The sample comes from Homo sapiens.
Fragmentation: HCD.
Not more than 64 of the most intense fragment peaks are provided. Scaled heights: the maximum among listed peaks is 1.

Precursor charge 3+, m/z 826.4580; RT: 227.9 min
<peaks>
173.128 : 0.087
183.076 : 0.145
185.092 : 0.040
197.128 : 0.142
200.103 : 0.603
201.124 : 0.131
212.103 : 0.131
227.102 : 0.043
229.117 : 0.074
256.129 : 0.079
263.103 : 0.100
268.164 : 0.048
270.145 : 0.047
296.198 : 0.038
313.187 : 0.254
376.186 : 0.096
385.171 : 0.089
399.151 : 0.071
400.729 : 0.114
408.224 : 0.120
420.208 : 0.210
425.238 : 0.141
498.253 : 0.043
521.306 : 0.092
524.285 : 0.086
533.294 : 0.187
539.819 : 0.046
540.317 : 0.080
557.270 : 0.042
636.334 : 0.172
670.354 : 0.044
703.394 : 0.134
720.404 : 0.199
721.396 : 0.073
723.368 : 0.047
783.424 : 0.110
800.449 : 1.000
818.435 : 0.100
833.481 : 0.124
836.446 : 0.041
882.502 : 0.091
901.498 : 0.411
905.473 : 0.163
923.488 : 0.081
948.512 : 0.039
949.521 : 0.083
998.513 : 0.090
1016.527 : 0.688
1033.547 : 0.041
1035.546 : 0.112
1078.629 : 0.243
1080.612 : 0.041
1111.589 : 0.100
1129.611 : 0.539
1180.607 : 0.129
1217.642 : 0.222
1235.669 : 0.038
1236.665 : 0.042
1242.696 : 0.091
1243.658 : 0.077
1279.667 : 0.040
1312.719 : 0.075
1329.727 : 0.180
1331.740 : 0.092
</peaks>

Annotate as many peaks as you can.
173.13: int SI-CO | 183.08: b2-NH3 | 197.13: int PV | 200.10: b2 | 201.12: int SI | 212.10: int PN | 229.12: int LD | 256.13: int TPG | 268.16: int PGI | 313.19: b3 | 400.73: y8²⁺ | 408.22: int PNPV | 420.21: y4 | 425.24: int PVLD | 521.31: int PNPVL | 524.29: b5 | 533.29: y5 | 636.33: int PNPVLD | 703.39: y7 | 720.40: b7 | 783.42: y8-NH3 | 800.45: y8 | 833.48: b8 | 901.50: y9 | 948.51: b9 | 998.51: y10-H2O | 1016.53: y10 | 1035.55: b10 | 1111.59: y11-H2O | 1129.61: y11 | 1217.64: b12-H2O | 1235.67: b12 | 1236.67: b12+i | 1242.70: y12 | 1329.73: y13

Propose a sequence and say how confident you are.
#1 AQLPNPVLDSISIIDTPGILSGEK - 0.99